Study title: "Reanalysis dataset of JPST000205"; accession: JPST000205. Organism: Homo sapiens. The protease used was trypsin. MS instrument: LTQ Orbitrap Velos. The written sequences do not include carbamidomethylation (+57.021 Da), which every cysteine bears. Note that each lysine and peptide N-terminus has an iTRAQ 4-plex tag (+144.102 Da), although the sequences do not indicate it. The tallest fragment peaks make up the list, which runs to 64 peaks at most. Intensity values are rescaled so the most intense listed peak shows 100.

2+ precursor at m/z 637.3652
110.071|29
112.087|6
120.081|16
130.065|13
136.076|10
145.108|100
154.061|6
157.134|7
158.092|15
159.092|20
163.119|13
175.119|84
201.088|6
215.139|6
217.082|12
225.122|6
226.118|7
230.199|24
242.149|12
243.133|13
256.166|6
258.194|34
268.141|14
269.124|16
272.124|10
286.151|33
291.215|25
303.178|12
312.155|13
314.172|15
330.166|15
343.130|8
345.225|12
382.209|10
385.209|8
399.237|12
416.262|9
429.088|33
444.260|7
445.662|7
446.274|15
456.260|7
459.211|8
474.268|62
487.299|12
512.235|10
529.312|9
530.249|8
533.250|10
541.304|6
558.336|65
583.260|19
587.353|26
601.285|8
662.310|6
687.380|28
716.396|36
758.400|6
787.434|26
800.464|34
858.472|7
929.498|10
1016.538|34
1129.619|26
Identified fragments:
ion	m/z
y1+ +R	175.119
y2+ +Q	303.178
y3+ +L	416.262
y4+ +A	487.299
y5+ +A	558.336
y6+ +E	687.380
y7+ +L	800.464
y8+ +E	929.498
y9+ +S	1016.538
b1+ +L	258.194
b2+ +S	345.225
b3+ +E	474.268
b4+ +L	587.353
b5+ +E	716.396
b6+ +A	787.434
b7+ +A	858.472
y1-NH3+	158.092
y2-NH3+	286.151
y3-NH3+	399.237
b3-H2O+	456.260
a1+	230.199
a3+	446.274
internal-EA	201.088
internal-EL-CO	215.139
internal-SE	217.082
internal-EL-H2O	225.122
internal-LQ	242.149
internal-EL	243.133
internal-AAL	256.166
internal-EAA	272.124
internal-SEL-H2O	312.155
internal-LEA	314.172
internal-SEL	330.166
internal-LEAA	385.209
internal-SELE	459.211
immonium R-NH3	112.087
whole tag	145.108
Sequences that fit:
#1 LSELEAALQR: confident
Modified residues: only the fixed ones
Calculated mass: 1272.7160 Da
Bond coverage: 9 of 9
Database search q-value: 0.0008
Precursor neutral mass: 1272.716 Da
Residues the ladder does not order: none